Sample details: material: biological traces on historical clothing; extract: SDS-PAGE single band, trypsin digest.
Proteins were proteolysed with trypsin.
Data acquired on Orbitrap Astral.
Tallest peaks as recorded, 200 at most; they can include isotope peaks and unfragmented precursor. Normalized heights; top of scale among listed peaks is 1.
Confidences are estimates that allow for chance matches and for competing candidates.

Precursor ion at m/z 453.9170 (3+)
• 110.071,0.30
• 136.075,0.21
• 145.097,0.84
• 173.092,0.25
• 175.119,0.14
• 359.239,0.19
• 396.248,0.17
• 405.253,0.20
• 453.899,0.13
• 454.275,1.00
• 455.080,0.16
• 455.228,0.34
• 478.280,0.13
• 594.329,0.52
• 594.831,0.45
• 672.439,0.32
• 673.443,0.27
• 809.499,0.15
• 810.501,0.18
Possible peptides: {"TAGSAYHSLIIAR": "90%"}
Share of listed intensity explained: 67%; Cleavages seen: 5 of 12; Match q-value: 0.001; Neutral mass: 1358.729 Da; Residues whose order the peaks leave open: T1-A2, G3-Y6, S8-I10, I11-A12
Annotation: imm. H = 110.071, imm. Y = 136.075, a2 = 145.097, b2 = 173.092, y1 = 175.119, y3 = 359.239, y7-H2O++ = 396.248, y7++ = 405.253, y11++ = 594.329, y11++ isotope = 594.831, y6 = 672.439, y6 isotope = 673.443, y7 = 809.499